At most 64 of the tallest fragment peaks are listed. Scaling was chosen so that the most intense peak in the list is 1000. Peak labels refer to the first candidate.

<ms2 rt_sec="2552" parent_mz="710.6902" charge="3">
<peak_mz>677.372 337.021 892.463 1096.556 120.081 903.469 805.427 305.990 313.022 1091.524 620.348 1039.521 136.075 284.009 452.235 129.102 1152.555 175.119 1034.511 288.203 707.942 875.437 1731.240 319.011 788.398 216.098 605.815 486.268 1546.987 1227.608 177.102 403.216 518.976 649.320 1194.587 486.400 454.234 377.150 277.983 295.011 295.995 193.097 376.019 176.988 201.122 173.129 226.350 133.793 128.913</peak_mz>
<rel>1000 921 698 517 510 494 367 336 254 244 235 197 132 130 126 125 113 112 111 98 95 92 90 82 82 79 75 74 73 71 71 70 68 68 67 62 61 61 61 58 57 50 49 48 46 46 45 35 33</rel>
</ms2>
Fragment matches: 120.081 -> imm F | 136.075 -> imm Y | 175.119 -> y1 | 216.098 -> int SQ | 288.203 -> y2 | 403.216 -> y7++ | 452.235 -> b8++ | 620.348 -> y5 | 677.372 -> y6 | 788.398 -> y7-NH3 | 805.427 -> y7 | 875.437 -> y8-NH3 | 892.463 -> y8 | 903.469 -> b8 | 1034.511 -> b9 | 1039.521 -> y9 | 1091.524 -> b10 | 1096.556 -> y10 | 1227.608 -> y11
Suggested sequence: KLQQGYNAMGFSQGGQFLR
Chance of being right: 0.99
Mods: none
Mass error: +0.5 ppm
Bonds covered: 9 of 18
Taxon: Homo sapiens
Order taken from the database: K1-A8, G15-F17

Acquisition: The sample comes from Homo sapiens. Fragmentation technique: HCD.